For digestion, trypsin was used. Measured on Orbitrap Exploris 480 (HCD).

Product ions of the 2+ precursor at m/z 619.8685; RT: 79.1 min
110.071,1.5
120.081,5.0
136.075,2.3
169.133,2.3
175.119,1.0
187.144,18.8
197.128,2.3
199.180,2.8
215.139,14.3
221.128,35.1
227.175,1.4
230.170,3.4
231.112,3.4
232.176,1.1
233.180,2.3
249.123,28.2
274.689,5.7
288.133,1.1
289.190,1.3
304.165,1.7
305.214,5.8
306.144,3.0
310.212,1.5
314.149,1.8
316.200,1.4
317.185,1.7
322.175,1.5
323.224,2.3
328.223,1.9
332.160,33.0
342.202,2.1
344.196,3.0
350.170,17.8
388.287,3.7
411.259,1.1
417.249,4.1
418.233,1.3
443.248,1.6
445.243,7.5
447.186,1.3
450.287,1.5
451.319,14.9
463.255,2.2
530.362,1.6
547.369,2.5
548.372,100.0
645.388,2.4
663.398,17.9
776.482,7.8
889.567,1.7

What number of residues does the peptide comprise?
8 residues long.

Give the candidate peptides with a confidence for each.
  TFTLLDPK[TMTpro] - 0.99

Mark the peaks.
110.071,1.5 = ?
120.081,5.0 = immonium F
136.075,2.3 = ?
169.133,2.3 = ?
175.119,1.0 = ?
187.144,18.8 = internal-TL-CO
197.128,2.3 = internal-TL-H2O
199.180,2.8 = internal-LL-CO
215.139,14.3 = internal-TL
221.128,35.1 = a2
227.175,1.4 = internal-LL
230.170,3.4 = ?
231.112,3.4 = b2-H2O
232.176,1.1 = ?
233.180,2.3 = ?
249.123,28.2 = b2
274.689,5.7 = ?
288.133,1.1 = ?
289.190,1.3 = ?
304.165,1.7 = ?
305.214,5.8 = tag ion
306.144,3.0 = ?
310.212,1.5 = internal-TLL-H2O
314.149,1.8 = ?
316.200,1.4 = ?
317.185,1.7 = ?
322.175,1.5 = a3
323.224,2.3 = ?
328.223,1.9 = internal-TLL
332.160,33.0 = b3-H2O
342.202,2.1 = internal-LLD
344.196,3.0 = ?
350.170,17.8 = b3
388.287,3.7 = ?
411.259,1.1 = ?
417.249,4.1 = ?
418.233,1.3 = ?
443.248,1.6 = internal-TLLD
445.243,7.5 = b4-H2O
447.186,1.3 = ?
450.287,1.5 = ?
451.319,14.9 = y1
463.255,2.2 = b4
530.362,1.6 = y2-H2O
547.369,2.5 = ?
548.372,100.0 = y2
645.388,2.4 = y3-H2O
663.398,17.9 = y3
776.482,7.8 = y4
889.567,1.7 = y5

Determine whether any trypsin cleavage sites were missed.
It has none.

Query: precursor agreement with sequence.
Expected m/z 619.8694; deviation -1.5 ppm.